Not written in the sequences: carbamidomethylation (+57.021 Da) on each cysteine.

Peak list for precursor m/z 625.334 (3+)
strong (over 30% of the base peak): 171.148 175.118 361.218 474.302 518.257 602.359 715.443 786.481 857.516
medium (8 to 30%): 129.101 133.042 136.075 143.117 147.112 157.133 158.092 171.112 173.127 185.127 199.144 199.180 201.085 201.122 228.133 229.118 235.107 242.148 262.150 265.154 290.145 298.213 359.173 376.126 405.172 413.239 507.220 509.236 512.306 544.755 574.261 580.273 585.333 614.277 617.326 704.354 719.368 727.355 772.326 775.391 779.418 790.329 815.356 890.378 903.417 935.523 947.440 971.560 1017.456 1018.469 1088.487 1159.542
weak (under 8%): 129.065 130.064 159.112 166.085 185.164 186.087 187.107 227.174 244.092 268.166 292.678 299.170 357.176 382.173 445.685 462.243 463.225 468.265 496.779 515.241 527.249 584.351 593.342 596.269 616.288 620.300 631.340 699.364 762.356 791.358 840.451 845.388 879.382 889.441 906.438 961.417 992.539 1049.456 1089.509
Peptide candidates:
#1 VVCSQSELNAALQLVSR (firm, 99%)
Mods: only the fixed ones | Chemical formula: C78H136N24O27S | Explained intensity: 56% | Bond coverage: 13 of 16
Explained peaks: 175.118 [y1] | 262.150 [y2] | 361.218 [y3] | 474.302 [y4] | 602.359 [y5] | 715.443 [y6] | 786.481 [y7] | 857.516 [y8] | 971.560 [y9] | 199.144 [b2] | 359.173 [b3] | 574.261 [b5] | 790.329 [b7] | 903.417 [b8] | 1017.456 [b9] | 1159.542 [b11] | 158.092 [y1-NH3] | 584.351 [y5-H2O] | 585.333 [y5-NH3] | 292.678 [y5-H2O(2+)] | 772.326 [b7-H2O] | 171.148 [a2] | 157.133 [int(AL-CO)] | 159.112 [int(VS-CO)] | 185.127 [int(AL)] | 186.087 [int(NA)] | 187.107 [int(VS)] | 228.133 [int(LN)] | 242.148 [int(LQ)] | 299.170 [int(LNA)] | 357.176 [int(ELN)] | 376.126 [int(CSQ)] | 133.042 [immonium C(cam)]

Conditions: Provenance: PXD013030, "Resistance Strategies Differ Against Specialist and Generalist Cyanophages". Proteolysis was carried out with trypsin. Fragmentation: HCD; instrument: Q Exactive.